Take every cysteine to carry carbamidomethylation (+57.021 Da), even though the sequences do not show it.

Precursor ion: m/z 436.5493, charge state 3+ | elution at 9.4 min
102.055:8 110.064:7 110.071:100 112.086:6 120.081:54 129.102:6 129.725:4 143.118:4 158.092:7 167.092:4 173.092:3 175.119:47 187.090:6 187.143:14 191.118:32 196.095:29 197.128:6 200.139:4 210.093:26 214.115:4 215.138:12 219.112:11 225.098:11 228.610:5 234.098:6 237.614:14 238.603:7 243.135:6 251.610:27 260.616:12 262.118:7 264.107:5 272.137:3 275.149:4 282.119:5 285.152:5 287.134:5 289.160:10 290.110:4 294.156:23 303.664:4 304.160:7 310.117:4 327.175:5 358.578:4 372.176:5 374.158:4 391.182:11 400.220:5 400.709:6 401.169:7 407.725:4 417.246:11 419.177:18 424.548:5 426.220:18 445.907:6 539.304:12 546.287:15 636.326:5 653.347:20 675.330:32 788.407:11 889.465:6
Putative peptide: HSGHTLEEIER
Conf.: very high
Modifications: none; Monoisotopic mass: 1306.6266 Da; Precursor mass error: -0.4 ppm; Explained intensity: 54%; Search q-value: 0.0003; Precursor neutral mass: 1306.626 Da
Peak identities:
102.055 8 Imm-E
110.064 7 ?
110.071 100 Imm-H
112.086 6 Imm-R-NH3
120.081 54 ?
129.102 6 ?
129.725 4 ?
143.118 4 ?
158.092 7 y1-NH3
167.092 4 ?
173.092 3 ?
175.119 47 y1
187.090 6 ?
187.143 14 internal TL-CO
191.118 32 ?
196.095 29 ?
197.128 6 internal TL-H2O
200.139 4 ?
210.093 26 b4++
214.115 4 ?
215.138 12 internal TL
219.112 11 ?
225.098 11 b2
228.610 5 ?
234.098 6 ?
237.614 14 ?
238.603 7 ?
243.135 6 internal LE
251.610 27 b5-H2O++
260.616 12 b5++
262.118 7 ?
264.107 5 b3-H2O
272.137 3 ?
275.149 4 ?
282.119 5 b3
285.152 5 ?
287.134 5 y2-NH3
289.160 10 ?
290.110 4 ?
294.156 23 ?
303.664 4 ?
304.160 7 y2
310.117 4 ?
327.175 5 ?
358.578 4 ?
372.176 5 internal LEE
374.158 4 ?
391.182 11 a4
400.220 5 y3-NH3
400.709 6 ?
401.169 7 b4-H2O
407.725 4 ?
417.246 11 y3
419.177 18 b4
424.548 5 ?
426.220 18 ?
445.907 6 ?
539.304 12 ?
546.287 15 y4
636.326 5 ?
653.347 20 ?
675.330 32 y5
788.407 11 y6
889.465 6 y7

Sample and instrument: Digestion protease: trypsin. Instrument: Q Exactive, HCD.